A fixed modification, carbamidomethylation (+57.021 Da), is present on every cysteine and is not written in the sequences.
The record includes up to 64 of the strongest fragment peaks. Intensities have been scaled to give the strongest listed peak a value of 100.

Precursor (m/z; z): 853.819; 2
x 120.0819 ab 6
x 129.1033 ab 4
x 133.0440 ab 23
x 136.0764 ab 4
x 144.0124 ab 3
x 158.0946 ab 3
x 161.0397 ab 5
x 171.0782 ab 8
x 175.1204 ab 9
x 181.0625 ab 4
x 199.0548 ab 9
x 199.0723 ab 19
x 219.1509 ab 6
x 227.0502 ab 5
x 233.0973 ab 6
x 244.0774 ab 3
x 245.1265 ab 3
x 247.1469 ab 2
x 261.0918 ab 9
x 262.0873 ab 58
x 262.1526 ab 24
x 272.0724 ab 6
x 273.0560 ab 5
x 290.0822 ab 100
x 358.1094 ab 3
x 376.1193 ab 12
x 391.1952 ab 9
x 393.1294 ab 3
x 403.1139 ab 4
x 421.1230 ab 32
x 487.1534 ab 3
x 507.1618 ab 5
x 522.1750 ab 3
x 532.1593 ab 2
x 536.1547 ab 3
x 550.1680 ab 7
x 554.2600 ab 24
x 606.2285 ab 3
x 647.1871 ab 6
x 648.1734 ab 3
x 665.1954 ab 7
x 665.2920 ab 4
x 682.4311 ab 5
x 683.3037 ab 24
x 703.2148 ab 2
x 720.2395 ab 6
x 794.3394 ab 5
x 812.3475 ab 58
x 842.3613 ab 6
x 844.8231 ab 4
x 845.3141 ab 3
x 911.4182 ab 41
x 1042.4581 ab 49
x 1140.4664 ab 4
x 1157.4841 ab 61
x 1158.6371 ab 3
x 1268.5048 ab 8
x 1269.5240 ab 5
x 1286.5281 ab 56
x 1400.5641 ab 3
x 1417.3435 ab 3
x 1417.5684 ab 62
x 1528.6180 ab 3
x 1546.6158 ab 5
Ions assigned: 175.12 is y1 +R | 262.15 is y2 +S | 391.20 is y3 +E | 554.26 is y4 +Y | 683.30 is y5 +E | 812.35 is y6 +E | 911.42 is y7 +V | 1042.46 is y8 +M | 1157.48 is y9 +D | 1286.53 is y10 +E | 1417.57 is y11 +M | 1546.62 is y12 +E | 290.08 is b2 +CE | 421.12 is b3 +M | 550.17 is b4 +E | 665.20 is b5 +D | 158.09 is y1-NH3 | 245.13 is y2-NH3 | 665.29 is y5-H2O | 794.34 is y6-H2O | 1140.47 is y9-NH3 | 272.07 is b2-H2O | 403.11 is b3-H2O | 532.16 is b4-H2O | 647.19 is b5-H2O | 133.04 is a1 | 262.09 is a2 | 393.13 is a3 | 522.18 is a4 | 844.82 is precursor-H2O(2+) | 845.31 is precursor-NH3(2+) | 233.10 is internal-EM-CO | 261.09 is internal-EM | 358.11 is internal-MED-H2O | 376.12 is internal-MED | 507.16 is internal-MEDM | 136.08 is Y immonium
Call: CEMEDMVEEYESR
Probability: 99%
Runners-up: -
Formula: C67H103N17O29S3; Theoretical neutral mass: 1705.6270 Da; Bonds covered: 12 of 12; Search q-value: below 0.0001; Taxon: Trichoplusia ni; Order not fixed by the main ion series: none

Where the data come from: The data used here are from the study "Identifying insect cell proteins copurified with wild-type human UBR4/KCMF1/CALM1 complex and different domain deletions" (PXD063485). Sample: Trichoplusia ni. Experimental condition: strain: High Five cells; material: purified recombinant human UBR4/KCMF1/CALM1 complex with copurified insect proteins; extract: HisTrap affinity and size-exclusion purification. enzyme=trypsin. Fragment spectra were generated by HCD and measured on Orbitrap Exploris 480.